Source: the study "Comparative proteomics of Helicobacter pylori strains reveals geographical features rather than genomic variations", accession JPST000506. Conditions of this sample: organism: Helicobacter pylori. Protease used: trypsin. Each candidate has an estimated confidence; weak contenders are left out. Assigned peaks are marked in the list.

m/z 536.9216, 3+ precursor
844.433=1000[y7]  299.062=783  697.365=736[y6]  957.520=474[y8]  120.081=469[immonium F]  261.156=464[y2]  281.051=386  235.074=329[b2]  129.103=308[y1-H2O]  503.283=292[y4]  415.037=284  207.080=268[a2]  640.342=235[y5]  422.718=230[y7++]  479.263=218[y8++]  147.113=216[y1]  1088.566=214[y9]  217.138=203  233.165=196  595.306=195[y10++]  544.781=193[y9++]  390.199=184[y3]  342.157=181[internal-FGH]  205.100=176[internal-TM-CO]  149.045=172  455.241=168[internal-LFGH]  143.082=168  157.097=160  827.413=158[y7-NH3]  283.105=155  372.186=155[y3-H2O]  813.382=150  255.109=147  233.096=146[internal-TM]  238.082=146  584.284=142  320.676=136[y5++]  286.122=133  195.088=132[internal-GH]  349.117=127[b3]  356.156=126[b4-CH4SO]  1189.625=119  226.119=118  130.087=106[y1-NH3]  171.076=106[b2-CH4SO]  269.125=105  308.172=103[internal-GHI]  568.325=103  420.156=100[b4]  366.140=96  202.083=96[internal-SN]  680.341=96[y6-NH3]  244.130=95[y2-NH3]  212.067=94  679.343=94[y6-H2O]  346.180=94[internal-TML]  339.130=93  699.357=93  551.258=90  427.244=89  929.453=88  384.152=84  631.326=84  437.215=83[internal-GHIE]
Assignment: M[Oxidation]SNATMLFGHIENK
Conf.: almost certain, 99%
Alternative assignments: none
Elemental formula: C68H109N19O22S2
Mass error: -0.4 ppm
Explained intensity: 65%
Bond coverage: 12 of 13